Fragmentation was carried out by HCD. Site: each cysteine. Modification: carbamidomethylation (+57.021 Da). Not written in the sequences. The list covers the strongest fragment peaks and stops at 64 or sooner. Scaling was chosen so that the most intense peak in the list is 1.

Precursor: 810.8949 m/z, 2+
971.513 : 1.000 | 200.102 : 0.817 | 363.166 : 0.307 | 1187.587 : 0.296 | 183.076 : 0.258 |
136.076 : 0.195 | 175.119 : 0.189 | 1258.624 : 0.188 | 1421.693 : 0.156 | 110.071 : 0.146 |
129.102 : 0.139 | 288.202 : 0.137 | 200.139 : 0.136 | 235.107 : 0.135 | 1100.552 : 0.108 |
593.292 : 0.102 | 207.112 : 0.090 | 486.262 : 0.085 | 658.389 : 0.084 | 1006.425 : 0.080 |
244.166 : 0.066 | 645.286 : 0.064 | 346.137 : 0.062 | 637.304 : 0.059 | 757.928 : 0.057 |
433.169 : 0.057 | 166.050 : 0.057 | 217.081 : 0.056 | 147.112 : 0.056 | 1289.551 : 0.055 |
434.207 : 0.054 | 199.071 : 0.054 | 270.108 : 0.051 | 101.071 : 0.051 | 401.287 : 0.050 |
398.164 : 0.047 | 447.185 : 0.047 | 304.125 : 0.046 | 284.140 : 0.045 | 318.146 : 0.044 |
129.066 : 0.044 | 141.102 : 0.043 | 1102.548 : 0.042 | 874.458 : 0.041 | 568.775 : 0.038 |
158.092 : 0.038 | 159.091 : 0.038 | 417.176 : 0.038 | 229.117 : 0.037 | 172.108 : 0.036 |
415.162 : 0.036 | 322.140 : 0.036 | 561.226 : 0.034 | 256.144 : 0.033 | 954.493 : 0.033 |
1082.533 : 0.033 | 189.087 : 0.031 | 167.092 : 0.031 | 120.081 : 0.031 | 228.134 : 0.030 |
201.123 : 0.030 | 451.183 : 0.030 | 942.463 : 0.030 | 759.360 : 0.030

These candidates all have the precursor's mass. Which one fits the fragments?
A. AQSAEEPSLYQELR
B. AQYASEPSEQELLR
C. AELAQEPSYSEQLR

B; AQYASEPSEQELLR. Number of matched b and y ions: 4 for A, 14 for B and 2 for C.

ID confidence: 0.99
Fragment assignments:
101.071 imm. Q
136.076 imm. Y
158.092 y1-NH3
172.108 a2
175.119 y1
183.076 b2-NH3
189.087 internal SE-CO
199.071 internal SE-H2O
200.102 b2
207.112 internal YA-CO
217.081 internal SE
235.107 internal YA
288.202 y2
322.140 internal YAS
346.137 b3-NH3
363.166 b3
401.287 y3
417.176 b4-NH3
434.207 b4
451.183 internal YASE
486.262 y8^2+
658.389 y5
874.458 y7
954.493 y8-NH3
971.513 y8
1100.552 y9
1187.587 y10
1258.624 y11
1421.693 y12